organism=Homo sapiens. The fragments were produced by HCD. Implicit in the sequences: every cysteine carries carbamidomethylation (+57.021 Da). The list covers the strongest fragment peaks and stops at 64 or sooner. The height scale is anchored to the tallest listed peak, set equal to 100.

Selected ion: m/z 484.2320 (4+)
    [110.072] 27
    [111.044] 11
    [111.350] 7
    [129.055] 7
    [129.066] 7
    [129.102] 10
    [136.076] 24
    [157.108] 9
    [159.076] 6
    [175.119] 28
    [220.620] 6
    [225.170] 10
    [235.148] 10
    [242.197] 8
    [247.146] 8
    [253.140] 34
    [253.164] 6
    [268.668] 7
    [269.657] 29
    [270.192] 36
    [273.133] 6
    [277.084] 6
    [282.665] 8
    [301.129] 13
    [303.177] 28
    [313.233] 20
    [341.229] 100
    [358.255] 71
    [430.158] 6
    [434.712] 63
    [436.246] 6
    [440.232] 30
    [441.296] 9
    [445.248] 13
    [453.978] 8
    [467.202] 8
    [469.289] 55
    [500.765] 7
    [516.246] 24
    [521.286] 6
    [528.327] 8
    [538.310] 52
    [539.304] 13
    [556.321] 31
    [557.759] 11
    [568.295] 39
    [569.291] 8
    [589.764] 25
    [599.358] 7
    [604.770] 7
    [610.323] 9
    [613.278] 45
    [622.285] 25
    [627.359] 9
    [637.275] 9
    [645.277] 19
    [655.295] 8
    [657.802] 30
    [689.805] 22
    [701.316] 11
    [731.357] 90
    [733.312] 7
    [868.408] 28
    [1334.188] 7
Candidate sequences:
* RLAQSAEM(+15.99)YHYQHQR: 0.99
Modified residues: oxidation on M8 | Error: -1.2 ppm | Cleavages seen: 13 of 14 | Species: Homo sapiens | Precursor neutral mass: 1932.899 Da
Peak identities: y1+ at 175.12, y2+ at 303.18, y3+ at 440.23, y3++ at 220.62, y4+ at 568.30, y5+ at 731.36, y6+ at 868.41, y6++ at 434.71, y7++ at 516.25, y8++ at 589.76, y10++ at 689.81, y11++ at 733.31, b2+ at 270.19, b3+ at 341.23, b4+ at 469.29, b4++ at 235.15, b5+ at 556.32, b6+ at 627.36, y1-H2O+ at 157.11, y8-CH4SO++ at 557.76, y9-H2O++ at 645.28, y10-CH4SO++ at 657.80, y11-CH4SO++ at 701.32, b2-NH3+ at 253.16, b5-H2O+ at 538.31, b5-H2O++ at 269.66, b6-NH3+ at 610.32, a2+ at 242.20, a3+ at 313.23, a4+ at 441.30, a5+ at 528.33, a6+ at 599.36, int SA at 159.08, int YH-CO at 273.13, int EM(+15.99) at 277.08, int YH at 301.13, immonium H at 110.07, immonium Y at 136.08